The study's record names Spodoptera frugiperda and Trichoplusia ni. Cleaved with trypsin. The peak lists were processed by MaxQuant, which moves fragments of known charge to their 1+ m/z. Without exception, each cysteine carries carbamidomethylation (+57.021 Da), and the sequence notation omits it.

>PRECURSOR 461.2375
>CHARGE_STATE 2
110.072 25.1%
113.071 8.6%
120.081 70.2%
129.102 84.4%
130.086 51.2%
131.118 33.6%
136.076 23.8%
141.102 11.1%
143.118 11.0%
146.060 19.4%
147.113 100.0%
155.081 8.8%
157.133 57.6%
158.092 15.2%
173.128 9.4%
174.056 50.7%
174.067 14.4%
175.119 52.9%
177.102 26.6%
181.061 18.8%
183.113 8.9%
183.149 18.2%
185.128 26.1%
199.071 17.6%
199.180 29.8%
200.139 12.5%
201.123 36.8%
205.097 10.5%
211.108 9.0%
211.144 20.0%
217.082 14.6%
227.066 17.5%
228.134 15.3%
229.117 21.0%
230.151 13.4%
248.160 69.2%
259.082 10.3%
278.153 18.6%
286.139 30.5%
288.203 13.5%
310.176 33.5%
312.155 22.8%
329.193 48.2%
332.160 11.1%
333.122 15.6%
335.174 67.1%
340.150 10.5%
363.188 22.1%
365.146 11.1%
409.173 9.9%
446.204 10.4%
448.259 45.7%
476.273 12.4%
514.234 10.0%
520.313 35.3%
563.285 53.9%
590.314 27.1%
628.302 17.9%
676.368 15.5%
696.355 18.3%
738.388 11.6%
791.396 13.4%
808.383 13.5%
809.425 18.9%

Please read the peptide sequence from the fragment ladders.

Precursor record: m/z 461.2375 | charge 2+ | neutral mass 920.460 Da.

y ladder, read from the C-terminal end, beginning with water plus a proton (19.018):
y1 147.113: +128.095 = K
y2 248.160: +101.047 = T
y3 363.188: +115.028 = D
y4 476.273: +113.085 = L/I
y5 590.314: +114.041 = N
y ion 808.383: +218.069 = maybe A + M(+15.99), or M + S; order not shown
From the last y ion to the whole peptide (MH+): 113.08 = L/I

The b-ion series, read from the N-terminus, with a start of 1.007 (one proton):
b ion 332.160: +331.153 = a gap that this step does not resolve
b ion 446.204: +114.044 = N

Putting the steps together: L<218.069>NLDTK. This is not a full sequence. L stands for leucine or isoleucine, which have the same mass.

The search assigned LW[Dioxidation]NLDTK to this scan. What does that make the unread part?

W[Dioxidation] weighs 218.069, for the gap of 218.069.
Peptide mass: 920.460 Da (calculated).

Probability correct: 90%
Annotation:
129.102 → y1-H2O
130.086 → y1-NH3
147.113 → y1
230.151 → y2-H2O
248.160 → y2
332.160 → b2
363.188 → y3
446.204 → b3
476.273 → y4
590.314 → y5
808.383 → y6